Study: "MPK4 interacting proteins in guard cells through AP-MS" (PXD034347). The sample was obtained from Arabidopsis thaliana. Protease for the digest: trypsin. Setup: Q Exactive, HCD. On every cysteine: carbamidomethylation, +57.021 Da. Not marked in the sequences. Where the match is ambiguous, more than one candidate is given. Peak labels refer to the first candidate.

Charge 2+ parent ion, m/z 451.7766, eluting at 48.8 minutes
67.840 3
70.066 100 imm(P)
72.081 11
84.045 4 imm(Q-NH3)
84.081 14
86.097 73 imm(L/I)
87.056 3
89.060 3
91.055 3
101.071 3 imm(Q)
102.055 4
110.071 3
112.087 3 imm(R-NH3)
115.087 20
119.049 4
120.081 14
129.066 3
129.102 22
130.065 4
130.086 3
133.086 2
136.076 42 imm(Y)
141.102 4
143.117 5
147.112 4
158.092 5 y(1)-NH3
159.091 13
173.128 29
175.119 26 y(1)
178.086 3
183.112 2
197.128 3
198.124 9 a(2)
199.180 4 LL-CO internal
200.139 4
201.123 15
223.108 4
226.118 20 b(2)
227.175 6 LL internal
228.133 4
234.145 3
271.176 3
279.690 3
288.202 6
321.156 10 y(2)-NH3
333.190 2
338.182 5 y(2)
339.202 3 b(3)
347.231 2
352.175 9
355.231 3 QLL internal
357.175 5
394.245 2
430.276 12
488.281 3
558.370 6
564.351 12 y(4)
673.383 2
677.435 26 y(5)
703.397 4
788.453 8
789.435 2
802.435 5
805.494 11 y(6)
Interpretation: PQLLIYR, strong, 95%
Modified residues: none
Calculated monoisotopic mass: 901.5385 Da
Share of listed intensity explained: 56%
Bonds covered: 5 of 6
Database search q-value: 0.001
Measured neutral mass: 901.539 Da
Peptide ends: one end was not made by the enzyme
Order taken from the database: none